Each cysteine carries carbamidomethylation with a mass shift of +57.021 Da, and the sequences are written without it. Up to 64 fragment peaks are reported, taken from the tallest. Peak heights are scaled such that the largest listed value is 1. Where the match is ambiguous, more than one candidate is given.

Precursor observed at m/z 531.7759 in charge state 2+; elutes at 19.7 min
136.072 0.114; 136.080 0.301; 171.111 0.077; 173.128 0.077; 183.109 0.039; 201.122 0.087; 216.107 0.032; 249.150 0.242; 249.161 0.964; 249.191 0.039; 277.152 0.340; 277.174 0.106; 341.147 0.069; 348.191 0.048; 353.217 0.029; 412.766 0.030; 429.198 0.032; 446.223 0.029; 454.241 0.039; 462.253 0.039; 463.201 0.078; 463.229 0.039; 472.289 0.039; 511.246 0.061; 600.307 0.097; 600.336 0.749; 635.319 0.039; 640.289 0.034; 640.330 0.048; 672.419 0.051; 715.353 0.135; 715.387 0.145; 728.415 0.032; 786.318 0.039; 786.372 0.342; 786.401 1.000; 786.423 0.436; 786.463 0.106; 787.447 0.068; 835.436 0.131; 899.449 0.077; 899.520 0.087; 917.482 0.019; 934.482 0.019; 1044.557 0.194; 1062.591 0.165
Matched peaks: 249.161 a2 | 277.152 b2 | 341.147 internal-PEN | 348.191 b3 | 600.336 y5 | 715.353 y6 | 786.318 b7-NH3 | 786.401 y7
Match: YIADPENLK (highly likely)
Molecular formula: C48H75N11O16; Theoretical neutral mass: 1061.5393 Da; Precursor error: -2.0 ppm

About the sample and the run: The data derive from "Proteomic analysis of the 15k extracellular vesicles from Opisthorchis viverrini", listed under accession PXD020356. The sample comes from Opisthorchis viverrini. Sample conditions: material: extracellular vesicles pelleting at 15,000 g (microvesicles); extract: EV cargo (luminal) proteins. The peptides result from digestion with trypsin. Measured on TripleTOF 6600.